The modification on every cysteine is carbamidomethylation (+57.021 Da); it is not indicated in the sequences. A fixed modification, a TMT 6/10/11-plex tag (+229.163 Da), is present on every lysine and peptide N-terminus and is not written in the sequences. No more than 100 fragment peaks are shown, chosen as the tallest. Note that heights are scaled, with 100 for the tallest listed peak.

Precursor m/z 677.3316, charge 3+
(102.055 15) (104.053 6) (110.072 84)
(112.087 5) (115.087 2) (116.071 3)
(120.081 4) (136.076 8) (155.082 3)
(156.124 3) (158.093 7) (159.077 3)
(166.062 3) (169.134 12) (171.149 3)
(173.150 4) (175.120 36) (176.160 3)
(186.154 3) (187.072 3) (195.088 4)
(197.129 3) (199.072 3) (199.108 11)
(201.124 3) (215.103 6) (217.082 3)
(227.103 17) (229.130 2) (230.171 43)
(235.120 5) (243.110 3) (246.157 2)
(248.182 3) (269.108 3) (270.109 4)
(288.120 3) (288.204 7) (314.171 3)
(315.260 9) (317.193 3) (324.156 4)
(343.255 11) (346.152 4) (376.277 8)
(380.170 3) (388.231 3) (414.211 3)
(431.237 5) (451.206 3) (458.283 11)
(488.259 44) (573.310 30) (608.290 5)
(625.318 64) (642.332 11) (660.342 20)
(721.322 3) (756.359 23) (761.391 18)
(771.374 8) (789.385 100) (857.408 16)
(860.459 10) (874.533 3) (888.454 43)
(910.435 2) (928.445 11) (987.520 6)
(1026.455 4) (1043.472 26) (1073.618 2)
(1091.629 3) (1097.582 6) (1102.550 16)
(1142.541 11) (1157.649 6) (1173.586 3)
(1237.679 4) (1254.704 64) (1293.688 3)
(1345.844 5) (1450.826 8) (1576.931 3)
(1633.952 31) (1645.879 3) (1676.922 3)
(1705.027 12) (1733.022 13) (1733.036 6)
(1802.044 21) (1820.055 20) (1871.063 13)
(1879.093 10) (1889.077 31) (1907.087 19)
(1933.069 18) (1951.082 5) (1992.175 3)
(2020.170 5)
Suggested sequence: IDDSEVVDATMHGNAAR
Chance of being right: 0.99
Also possible: none close
Molecular formula: C80[13C]4H137N24[15N]O31S
Calculated monoisotopic mass: 2028.9738 Da
Explained intensity: 63%
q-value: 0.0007
Protein: Histone-lysine N-methyltransferase 2A (KMT2A, Q03164)
Species: Homo sapiens
Residues the ladder does not order: none
Annotated peaks:
* 102.06 = immonium E
* 104.05 = immonium M
* 110.07 = immonium H
* 112.09 = immonium R-NH3
* 158.09 = y1-NH3
* 159.08 = internal-DA-CO
* 175.12 = y1
* 187.07 = internal-DA
* 195.09 = internal-HG
* 199.07 = internal-SE-H2O
* 215.10 = internal-VD
* 217.08 = internal-SE
* 229.13 = y2-NH3
* 230.17 = cleaved tag
* 243.11 = internal-GNA
* 246.16 = y2
* 269.11 = internal-MH
* 270.11 = internal-DAT-H2O
* 288.12 = internal-DAT
* 314.17 = internal-VVD
* 315.26 = a1
* 317.19 = y3
* 343.26 = b1
* 380.17 = internal-HGNA
* 414.21 = y4-NH3
* 431.24 = y4
* 458.28 = b2
* 488.26 = y5
* 573.31 = b3
* 608.29 = y6-NH3
* 625.32 = y6
* 642.33 = b4-H2O
* 660.34 = b4
* 756.36 = y7
* 761.39 = a5
* 771.37 = b5-H2O
* 789.39 = b5
* 857.41 = y8
* 860.46 = a6
* 888.45 = b6
* 910.44 = y9-H2O
* 928.45 = y9
* 987.52 = b7
* 1026.46 = y10-NH3
* 1043.47 = y10
* 1102.55 = b8
* 1142.54 = y11
* 1173.59 = b9

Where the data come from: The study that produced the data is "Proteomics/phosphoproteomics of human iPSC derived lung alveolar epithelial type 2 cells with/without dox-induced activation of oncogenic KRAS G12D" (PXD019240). Species sampled: Homo sapiens. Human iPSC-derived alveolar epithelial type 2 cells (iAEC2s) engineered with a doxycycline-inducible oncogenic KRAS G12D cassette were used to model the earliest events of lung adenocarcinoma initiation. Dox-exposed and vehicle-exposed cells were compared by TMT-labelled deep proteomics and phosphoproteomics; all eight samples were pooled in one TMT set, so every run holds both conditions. Sample conditions: strain: iPSC line with NKX2-1 GFP and SFTPC tdTomato reporters; material: iPSC-derived alveolar epithelial type 2 cells; genotype: doxycycline-inducible KRAS G12D in AAVS1; extract: whole proteome; tmt mix: doxycycline vs vehicle. Proteins were digested with trypsin. Run on Q Exactive HF-X. Fragments with a clear isotope pattern were recalculated as singly charged ions.